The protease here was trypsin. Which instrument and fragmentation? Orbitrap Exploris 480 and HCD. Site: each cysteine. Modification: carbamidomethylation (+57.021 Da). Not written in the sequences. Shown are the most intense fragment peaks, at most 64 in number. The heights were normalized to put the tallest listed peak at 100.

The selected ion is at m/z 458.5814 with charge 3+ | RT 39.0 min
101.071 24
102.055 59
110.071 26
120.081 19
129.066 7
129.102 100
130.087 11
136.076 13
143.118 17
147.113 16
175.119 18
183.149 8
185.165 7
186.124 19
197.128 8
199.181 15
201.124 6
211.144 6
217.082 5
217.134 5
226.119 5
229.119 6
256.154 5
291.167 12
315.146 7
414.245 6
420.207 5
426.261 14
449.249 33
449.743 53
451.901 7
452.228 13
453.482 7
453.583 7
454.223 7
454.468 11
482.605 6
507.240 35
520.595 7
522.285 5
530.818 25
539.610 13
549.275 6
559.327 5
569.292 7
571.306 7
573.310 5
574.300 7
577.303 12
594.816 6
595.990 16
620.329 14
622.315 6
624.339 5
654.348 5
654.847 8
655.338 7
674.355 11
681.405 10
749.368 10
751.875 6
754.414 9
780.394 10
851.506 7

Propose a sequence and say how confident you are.
GKPLTQEISESGK
Conf.: 99%

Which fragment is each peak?
147.11 is y_1; 291.17 is y_3; 420.21 is y_4; 507.24 is y_5; 620.33 is y_6; 749.37 is y_7; 594.82 is y_11++; 186.12 is b_2; 754.41 is b_7; 129.10 is y_1-H2O; 130.09 is y_1-NH3; 101.07 is imm. Q; 102.06 is imm. E